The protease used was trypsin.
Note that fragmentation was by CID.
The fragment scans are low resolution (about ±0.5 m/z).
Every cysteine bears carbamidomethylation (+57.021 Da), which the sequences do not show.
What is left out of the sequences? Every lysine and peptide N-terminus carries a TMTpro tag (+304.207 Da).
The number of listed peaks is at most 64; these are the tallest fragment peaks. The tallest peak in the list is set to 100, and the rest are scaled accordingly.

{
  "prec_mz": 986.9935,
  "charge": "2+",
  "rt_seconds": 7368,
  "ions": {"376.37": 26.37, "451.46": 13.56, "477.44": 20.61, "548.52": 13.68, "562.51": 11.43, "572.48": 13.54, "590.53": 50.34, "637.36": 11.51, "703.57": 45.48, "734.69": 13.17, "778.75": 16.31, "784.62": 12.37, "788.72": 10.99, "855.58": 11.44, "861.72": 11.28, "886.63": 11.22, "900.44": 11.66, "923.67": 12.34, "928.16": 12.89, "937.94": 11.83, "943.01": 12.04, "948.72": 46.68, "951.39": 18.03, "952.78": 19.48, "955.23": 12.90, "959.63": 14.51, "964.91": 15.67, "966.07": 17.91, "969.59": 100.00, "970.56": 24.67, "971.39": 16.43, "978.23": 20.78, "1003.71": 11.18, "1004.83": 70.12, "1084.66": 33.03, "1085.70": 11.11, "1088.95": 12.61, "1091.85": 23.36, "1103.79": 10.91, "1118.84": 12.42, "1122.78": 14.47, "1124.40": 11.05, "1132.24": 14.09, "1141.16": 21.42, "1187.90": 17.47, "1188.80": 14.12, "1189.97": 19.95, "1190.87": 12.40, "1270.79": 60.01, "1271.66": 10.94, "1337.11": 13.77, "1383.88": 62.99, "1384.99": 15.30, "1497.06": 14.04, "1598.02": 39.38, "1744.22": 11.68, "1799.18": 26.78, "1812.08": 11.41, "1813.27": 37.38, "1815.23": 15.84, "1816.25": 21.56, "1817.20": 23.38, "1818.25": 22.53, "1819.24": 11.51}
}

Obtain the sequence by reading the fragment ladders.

Charge 2+ and m/z 986.9935 put the neutral mass of the precursor at 1971.972 Da.

With water plus a proton (19.018) as the starting point, the y ladder from the C-terminus reads:
y? 637.36: +618.34 = possibly K(+304.21) + W
y? 784.62: +147.26 = F
y? 855.58: +70.96 = A
y? 969.59: +114.01 = N
y? 1084.66: +115.07 = D
y? 1270.79: +186.13 = W
y? 1383.88: +113.09 = L/I
y? 1497.06: +113.18 = L/I
y? 1598.02: +100.96 = T
From the final y ion to the whole peptide (MH+): 374.96 = A with the terminal +304.21

b series from the N-terminal end, starting value H+ (1.007):
b1 376.37: +375.36 = A with the terminal +304.21
b2 477.44: +101.07 = T
b3 590.53: +113.09 = L/I
b4 703.57: +113.04 = L/I
b6 1004.83: +301.26 = possibly D + W
b7 1118.84: +114.01 = N
b8 1189.97: +71.13 = A
b9 1337.11: +147.14 = F
b? 1799.18: +462.07 = unidentified residues
Going from the last b ion to the whole peptide (MH+ minus water): 155.79 = R

Reading, N- to C-terminus: ATLLWDNAF<462.07>R (unresolved stretches are given as masses). Leu and Ile weigh the same, so both are written L.

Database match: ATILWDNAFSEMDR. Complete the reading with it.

462.07 = SEMD (calculated 462.142)
The peptide's calculated mass is 1971.969 Da.

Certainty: 99%
Fragment ions:
y5	637.36
y6	784.62
y7	855.58
y8	969.59
y9	1084.66
y10	1270.79
y11	1383.88
y12	1497.06
y13	1598.02
b1	376.37
b2	477.44
b3	590.53
b4	703.57
b6	1004.83
b7	1118.84
b8	1189.97
b9	1337.11
b13	1799.18
b3-H2O	572.48
a3	562.51
a5	861.72
prec-H2O^2	978.23
y8+i	970.56
y9+i	1085.70
b8+i	1190.87
y10+i	1271.66
y11+i	1384.99